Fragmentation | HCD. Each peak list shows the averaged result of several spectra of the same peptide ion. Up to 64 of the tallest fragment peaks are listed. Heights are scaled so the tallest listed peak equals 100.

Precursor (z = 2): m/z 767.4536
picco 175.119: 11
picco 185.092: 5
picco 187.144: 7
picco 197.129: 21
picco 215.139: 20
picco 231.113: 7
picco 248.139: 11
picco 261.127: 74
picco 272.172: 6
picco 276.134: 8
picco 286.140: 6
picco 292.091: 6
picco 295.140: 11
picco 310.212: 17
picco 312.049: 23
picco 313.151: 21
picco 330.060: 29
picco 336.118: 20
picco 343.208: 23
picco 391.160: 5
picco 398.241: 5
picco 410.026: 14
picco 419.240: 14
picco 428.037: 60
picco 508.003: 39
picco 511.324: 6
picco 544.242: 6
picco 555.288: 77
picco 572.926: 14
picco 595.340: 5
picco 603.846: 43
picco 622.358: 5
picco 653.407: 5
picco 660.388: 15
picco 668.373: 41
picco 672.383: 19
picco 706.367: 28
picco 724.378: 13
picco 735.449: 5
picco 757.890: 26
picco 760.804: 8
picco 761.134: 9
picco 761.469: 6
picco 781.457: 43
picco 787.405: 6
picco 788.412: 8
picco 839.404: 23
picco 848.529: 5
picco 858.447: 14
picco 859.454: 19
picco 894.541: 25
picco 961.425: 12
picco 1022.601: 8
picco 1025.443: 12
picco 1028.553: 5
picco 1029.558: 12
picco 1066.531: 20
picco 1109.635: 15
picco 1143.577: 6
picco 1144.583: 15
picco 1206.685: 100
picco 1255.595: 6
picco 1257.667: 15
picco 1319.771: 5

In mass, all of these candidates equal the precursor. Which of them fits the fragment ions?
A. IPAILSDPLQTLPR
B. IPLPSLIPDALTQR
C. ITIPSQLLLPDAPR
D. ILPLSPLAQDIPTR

C, which is ITIPSQLLLPDAPR.

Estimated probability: 99%
Peak identities:
ion	m/z
y1+	175.119
y2+	272.172
y3+	343.208
y5+	555.288
y6+	668.373
y7+	781.457
y8+	894.541
y9+	1022.601
y10+	1109.635
y11+	1206.685
y11++	603.846
y12+	1319.771
y12++	660.388
b2+	215.139
b2-H2O+	197.129
b3-H2O+	310.212
b6-H2O+	622.358
b8-H2O+	848.529
a2+	187.144
PS internal	185.092
PSQ-H2O internal	295.140
PSQ internal	313.151